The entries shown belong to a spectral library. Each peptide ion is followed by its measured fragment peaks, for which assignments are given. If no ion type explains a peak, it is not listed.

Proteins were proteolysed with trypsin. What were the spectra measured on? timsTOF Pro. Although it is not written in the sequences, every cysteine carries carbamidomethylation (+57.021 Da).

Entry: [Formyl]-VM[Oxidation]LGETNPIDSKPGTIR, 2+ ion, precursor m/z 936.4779
(275.106 : 7.8) b(2)
(388.194 : 2.1) b(3)
(426.233 : 1.0) internal TNPI
(427.201 : 2.0) b(4)-18
(445.212 : 5.4) b(4)
(447.187 : 1.4) internal M[Oxidation]LGE
(543.323 : 20.9) y(5)
(556.247 : 1.5) b(5)-18
(574.248 : 2.8) b(5)
(599.336 : 1.4) y(11)(2+)
(649.851 : 1.1) y(12)(2+)
(657.284 : 4.0) b(6)-18
(671.418 : 2.4) y(6)
(675.314 : 3.3) b(6)
(758.456 : 9.6) y(7)
(771.330 : 1.1) b(7)-18
(789.345 : 2.2) b(7)
(873.475 : 4.6) y(8)
(927.463 : 1.7) p-18(2+)
(927.962 : 2.7) p-17(2+)
(986.552 : 1.1) y(9)
(1083.614 : 6.0) y(10)
(1871.949 : 100.0) p
Certainty: 0.85

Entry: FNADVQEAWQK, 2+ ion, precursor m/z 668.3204
(258.147 : 14.9) y(2)-17
(262.120 : 56.1) b(2)
(275.173 : 14.5) y(2)
(301.116 : 33.1) internal NAD
(305.160 : 11.6) a(3)
(333.155 : 33.8) b(3)
(400.179 : 14.7) internal NADV
(428.213 : 17.4) internal VQEA
(431.160 : 28.1) b(4)-17
(448.178 : 26.9) b(4)
(461.252 : 48.8) y(3)
(472.200 : 13.3) internal DVQE
(519.256 : 13.3) a(5)
(530.229 : 22.4) b(5)-17
(532.285 : 60.0) y(4)
(547.254 : 10.5) b(5)
(661.327 : 97.1) y(5)
(675.306 : 18.0) b(6)
(776.357 : 18.8) a(7)
(789.388 : 100.0) y(6)
(804.339 : 12.5) b(7)
(888.454 : 22.9) y(7)
(1003.476 : 62.4) y(8)
(1074.523 : 71.3) y(9)
Certainty: 0.99

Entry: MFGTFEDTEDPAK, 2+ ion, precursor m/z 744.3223
(251.123 : 100.0) a(2)
(277.119 : 7.9) internal FE
(279.117 : 26.7) b(2)
(315.206 : 56.8) y(3)
(336.139 : 28.1) b(3)
(392.148 : 4.4) internal FED
(409.193 : 5.6) a(4)
(419.174 : 32.9) b(4)-18
(430.230 : 22.0) y(4)
(437.189 : 10.4) b(4)
(493.191 : 3.4) internal TFED
(526.239 : 3.8) y(9)(2+)
(541.269 : 5.4) y(5)-18
(559.275 : 9.0) y(5)
(566.245 : 17.3) b(5)-18
(567.753 : 10.2) y(10)-18(2+)
(576.762 : 10.5) y(10)(2+)
(584.252 : 8.9) b(5)
(660.321 : 41.2) y(6)
(670.283 : 7.2) y(12)-17(2+)
(678.800 : 6.8) y(12)(2+)
(713.298 : 7.3) b(6)
(775.348 : 49.9) y(7)
(886.386 : 11.9) y(8)-18
(904.390 : 30.2) y(8)
(1033.452 : 9.6) y(9)-18
(1051.457 : 53.0) y(9)
(1152.500 : 13.8) y(10)
(1173.463 : 3.7) b(10)
(1191.518 : 16.0) y(11)-18
(1209.523 : 55.0) y(11)
(1338.588 : 24.9) y(12)-18
(1356.590 : 11.1) y(12)
Certainty: 0.99